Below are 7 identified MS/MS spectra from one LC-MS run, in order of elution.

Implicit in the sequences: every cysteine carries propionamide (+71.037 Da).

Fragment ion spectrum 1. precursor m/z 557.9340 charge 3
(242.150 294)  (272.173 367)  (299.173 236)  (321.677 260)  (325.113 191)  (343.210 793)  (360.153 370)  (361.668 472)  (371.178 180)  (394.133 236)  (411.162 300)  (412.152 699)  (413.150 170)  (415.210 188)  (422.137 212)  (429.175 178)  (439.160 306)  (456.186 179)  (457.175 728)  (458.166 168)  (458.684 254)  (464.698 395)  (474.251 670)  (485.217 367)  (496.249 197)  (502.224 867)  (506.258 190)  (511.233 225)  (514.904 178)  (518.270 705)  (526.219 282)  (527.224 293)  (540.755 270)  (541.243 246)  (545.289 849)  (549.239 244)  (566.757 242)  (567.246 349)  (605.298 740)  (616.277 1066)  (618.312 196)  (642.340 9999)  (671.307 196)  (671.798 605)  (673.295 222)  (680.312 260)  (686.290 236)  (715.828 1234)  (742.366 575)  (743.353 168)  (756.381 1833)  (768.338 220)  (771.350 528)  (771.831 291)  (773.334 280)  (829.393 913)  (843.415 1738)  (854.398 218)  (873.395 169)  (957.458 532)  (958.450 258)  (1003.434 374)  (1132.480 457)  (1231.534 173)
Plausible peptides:
- LQAQVECSHSSQQR: 99%
Precursor error: +0.4 ppm
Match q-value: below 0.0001
Measured neutral mass: 1670.780 Da
Identified fragments: 242.150 [b(2)], 299.173 [internal AQV], 502.224 [y(8)^2], 518.270 [y(4)], 605.298 [y(5)], 616.277 [y(10)^2], 671.307 [y(11)-H2O^2], 671.798 [y(11)-NH3^2], 680.312 [y(11)^2], 715.828 [y(12)^2], 742.366 [y(6)], 771.350 [y(13)-NH3^2], 829.393 [y(7)], 843.415 [b(7)], 1003.434 [y(8)], 1132.480 [y(9)], 1231.534 [y(10)]
Apparently also in the isolation window: SANSNPAMAPR, charge 2, m/z 558.27; its peaks: 272.173 [y(2)], 343.210 [y(3)], 360.153 [b(4)], 474.251 [y(4)], 545.289 [y(5)], 642.340 [y(6)], 756.381 [y(7)], 957.458 [y(9)]

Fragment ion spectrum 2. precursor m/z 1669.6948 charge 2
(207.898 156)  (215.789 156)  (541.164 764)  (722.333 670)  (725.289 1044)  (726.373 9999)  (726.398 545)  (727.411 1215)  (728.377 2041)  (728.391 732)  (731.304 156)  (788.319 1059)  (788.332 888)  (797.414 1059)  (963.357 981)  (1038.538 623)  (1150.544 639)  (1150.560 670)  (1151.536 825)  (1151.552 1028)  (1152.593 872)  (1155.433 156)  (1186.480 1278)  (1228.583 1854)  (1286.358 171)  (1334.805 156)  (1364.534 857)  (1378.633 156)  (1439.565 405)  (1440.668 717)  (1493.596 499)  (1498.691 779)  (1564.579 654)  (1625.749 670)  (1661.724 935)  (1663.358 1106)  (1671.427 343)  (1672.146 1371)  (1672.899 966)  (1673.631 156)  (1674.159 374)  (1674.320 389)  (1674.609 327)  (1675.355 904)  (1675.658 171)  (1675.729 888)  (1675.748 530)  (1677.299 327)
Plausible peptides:
- GQCEEGLCVCEEGYQGPDCSAVAPPEDLR: 90%
Precursor error: -7.3 ppm
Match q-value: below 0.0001
Measured neutral mass: 3337.375 Da
Identified fragments: 726.373 [y(6)], 788.319 [b(7)], 797.414 [y(7)], 1228.583 [y(11)], 1364.534 [b(11)], 1440.668 [y(13)], 1625.749 [y(15)]

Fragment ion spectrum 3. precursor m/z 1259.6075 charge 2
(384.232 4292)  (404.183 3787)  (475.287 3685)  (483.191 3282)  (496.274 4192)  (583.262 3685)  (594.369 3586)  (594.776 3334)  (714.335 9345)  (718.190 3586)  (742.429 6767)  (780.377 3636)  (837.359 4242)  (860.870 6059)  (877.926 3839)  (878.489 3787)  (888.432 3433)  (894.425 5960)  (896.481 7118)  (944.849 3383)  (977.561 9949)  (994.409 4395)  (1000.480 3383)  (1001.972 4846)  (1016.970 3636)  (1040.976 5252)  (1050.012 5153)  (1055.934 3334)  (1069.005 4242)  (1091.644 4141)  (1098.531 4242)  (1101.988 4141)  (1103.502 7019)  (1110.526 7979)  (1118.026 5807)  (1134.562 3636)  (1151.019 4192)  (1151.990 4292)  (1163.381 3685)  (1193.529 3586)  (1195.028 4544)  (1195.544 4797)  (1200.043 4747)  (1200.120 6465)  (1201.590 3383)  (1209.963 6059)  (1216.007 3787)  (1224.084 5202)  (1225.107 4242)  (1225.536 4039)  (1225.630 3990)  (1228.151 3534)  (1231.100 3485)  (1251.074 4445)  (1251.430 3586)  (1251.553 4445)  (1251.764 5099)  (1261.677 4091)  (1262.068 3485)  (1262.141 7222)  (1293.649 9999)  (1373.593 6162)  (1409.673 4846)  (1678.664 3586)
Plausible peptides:
- VVNAPIFHVNSDDPEAVMYVCK: 90%
Precursor error: -1.1 ppm
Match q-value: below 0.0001
Measured neutral mass: 2517.200 Da
Identified fragments: 594.369 [b(6)], 714.335 [y(5)], 878.489 [b(8)], 894.425 [b(17)-NH3^2], 977.561 [b(9)], 1040.976 [b(19)-H2O^2], 1050.012 [b(19)^2], 1103.502 [y(19)^2], 1110.526 [y(9)], 1225.536 [y(10)], 1251.074 [precursor-NH3^2], 1293.649 [b(12)]

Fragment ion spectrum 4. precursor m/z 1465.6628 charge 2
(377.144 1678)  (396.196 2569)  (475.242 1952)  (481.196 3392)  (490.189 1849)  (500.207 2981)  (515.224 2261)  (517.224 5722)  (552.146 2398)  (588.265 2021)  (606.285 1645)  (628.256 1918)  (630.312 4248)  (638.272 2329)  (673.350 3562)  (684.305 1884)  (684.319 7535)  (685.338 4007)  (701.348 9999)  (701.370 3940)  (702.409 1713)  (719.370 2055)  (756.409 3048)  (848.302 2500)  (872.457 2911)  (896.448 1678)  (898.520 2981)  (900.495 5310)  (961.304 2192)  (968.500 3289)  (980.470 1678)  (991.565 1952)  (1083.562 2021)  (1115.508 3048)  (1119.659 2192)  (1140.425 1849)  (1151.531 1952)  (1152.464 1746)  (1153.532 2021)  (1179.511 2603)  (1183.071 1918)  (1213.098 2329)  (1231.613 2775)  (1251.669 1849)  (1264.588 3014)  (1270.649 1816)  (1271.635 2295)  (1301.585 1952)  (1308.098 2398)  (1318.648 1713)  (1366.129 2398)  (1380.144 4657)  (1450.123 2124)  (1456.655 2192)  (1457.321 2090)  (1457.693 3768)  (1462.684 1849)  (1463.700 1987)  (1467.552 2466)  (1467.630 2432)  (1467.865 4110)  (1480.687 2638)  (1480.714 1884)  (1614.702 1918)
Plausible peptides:
- ISDNSLAPVADFSYPAESSSCLDNSAAK: 90%
Precursor error: -6.0 ppm
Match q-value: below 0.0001
Measured neutral mass: 2929.311 Da
Identified fragments: 500.207 [b(5)-NH3], 517.224 [b(5)], 588.265 [y(6)-NH3], 630.312 [b(6)], 673.350 [a(7)], 684.319 [b(7)-NH3], 701.348 [b(7)], 968.500 [b(10)], 1115.508 [y(21)^2], 1153.532 [y(11)], 1308.098 [y(25)^2], 1456.655 [precursor-H2O^2], 1462.684 [b(14)-H2O], 1480.687 [b(14)]

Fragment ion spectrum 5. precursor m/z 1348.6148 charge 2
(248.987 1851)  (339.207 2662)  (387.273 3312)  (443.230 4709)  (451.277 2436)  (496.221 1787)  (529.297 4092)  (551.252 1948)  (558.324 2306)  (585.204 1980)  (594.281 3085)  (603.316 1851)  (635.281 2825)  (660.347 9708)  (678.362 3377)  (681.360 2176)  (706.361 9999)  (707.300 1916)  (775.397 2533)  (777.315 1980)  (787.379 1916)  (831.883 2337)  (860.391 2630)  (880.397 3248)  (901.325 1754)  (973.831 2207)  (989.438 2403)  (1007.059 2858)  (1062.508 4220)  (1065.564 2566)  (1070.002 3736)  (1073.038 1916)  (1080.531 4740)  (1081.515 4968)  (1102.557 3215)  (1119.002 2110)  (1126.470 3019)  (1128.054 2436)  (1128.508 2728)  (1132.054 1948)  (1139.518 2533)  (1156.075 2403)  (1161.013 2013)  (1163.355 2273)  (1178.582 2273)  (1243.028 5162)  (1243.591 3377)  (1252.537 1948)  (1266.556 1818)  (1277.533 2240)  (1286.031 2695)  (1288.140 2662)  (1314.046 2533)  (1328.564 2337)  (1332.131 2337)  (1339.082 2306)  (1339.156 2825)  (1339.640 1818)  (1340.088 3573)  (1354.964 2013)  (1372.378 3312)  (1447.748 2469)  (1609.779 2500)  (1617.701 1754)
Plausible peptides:
- VLYCGVCSLPTEYCEYMPDVAK: 90%
Precursor error: +4.0 ppm
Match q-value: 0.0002
Measured neutral mass: 2695.215 Da
Identified fragments: 529.297 [y(5)], 660.347 [y(6)], 678.362 [a(6)], 706.361 [b(6)], 880.397 [b(7)], 1062.508 [b(9)-H2O], 1080.531 [b(9)], 1126.470 [y(9)], 1161.013 [y(19)^2], 1340.088 [precursor-NH3^2]

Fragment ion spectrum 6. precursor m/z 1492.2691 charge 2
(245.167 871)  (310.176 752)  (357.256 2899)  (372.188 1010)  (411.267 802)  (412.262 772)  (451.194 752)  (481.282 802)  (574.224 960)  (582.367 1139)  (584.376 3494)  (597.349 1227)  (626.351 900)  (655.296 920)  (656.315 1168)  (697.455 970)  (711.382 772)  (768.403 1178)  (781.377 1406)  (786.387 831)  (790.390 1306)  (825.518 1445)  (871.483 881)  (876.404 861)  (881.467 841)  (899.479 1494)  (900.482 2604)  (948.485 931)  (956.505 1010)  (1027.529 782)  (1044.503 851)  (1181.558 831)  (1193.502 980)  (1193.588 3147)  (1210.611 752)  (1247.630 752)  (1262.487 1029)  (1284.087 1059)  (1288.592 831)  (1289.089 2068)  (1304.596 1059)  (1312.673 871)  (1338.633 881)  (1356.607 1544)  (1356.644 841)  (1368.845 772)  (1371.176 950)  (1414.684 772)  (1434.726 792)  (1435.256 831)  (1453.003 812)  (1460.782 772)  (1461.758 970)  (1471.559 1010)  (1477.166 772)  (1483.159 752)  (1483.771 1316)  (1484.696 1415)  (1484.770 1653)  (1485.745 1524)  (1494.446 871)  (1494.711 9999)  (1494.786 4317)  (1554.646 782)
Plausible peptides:
- NEGVSSVLLGASNADQLM[Oxidation]ENIGAIQVLPK: 90%
Precursor error: -3.2 ppm
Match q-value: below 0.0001
Measured neutral mass: 2982.524 Da
Identified fragments: 357.256 [y(3)], 584.376 [y(5)], 655.296 [b(7)-H2O], 697.455 [y(6)], 768.403 [b(8)-H2O], 786.387 [b(8)], 825.518 [y(8)], 871.483 [a(9)], 881.467 [b(9)-H2O], 899.479 [b(9)], 956.505 [b(10)], 1027.529 [b(11)], 1210.611 [b(13)-H2O], 1414.684 [b(15)], 1435.256 [y(28)^2], 1483.771 [precursor-NH3^2]

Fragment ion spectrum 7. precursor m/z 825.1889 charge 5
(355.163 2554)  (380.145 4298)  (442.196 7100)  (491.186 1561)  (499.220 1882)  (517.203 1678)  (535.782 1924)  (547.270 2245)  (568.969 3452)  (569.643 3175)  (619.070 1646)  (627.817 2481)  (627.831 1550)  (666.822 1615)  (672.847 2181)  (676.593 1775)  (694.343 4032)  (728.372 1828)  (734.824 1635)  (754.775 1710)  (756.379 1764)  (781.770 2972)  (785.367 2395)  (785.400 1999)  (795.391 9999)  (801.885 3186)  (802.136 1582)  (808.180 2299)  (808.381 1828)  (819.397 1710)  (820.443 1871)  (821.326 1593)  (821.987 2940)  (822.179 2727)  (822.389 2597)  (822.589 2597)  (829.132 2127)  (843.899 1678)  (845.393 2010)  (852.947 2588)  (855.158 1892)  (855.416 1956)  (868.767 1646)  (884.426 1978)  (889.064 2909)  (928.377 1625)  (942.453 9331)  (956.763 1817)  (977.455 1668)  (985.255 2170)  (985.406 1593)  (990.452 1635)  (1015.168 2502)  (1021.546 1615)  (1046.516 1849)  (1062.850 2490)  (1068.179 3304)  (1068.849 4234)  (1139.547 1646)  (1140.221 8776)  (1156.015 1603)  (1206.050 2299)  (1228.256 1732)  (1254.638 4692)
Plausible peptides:
- SPQETYDVYCYVDHLDGDVFHLTVPSKFTFEEAAK: 90%
Precursor error: +1.0 ppm
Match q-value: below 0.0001
Measured neutral mass: 4120.908 Da
Identified fragments: 355.163 [internal PQE], 380.145 [internal TYD], 442.196 [b(4)], 535.782 [y(9)^2], 547.270 [y(5)], 568.969 [y(15)^3], 627.817 [y(11)^2], 694.343 [y(6)], 795.391 [y(7)], 821.326 [b(7)], 852.947 [y(15)^2], 942.453 [y(8)], 956.763 [b(24)^3], 1068.179 [y(27)^3], 1139.547 [y(29)^3], 1254.638 [y(11)]

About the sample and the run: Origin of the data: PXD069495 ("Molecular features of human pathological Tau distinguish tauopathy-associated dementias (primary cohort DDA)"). The sample derives from Homo sapiens. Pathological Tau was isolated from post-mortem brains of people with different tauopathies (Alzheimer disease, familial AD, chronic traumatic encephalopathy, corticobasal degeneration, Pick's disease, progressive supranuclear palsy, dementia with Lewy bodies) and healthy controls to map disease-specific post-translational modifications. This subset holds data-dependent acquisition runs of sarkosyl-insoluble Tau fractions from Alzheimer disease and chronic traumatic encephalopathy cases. Experimental condition: material: cerebral cortex; clinical group: chronic traumatic encephalopathy; extract: sarkosyl-insoluble fraction. The enzyme used for digestion was trypsin. Acquired on timsTOF Pro.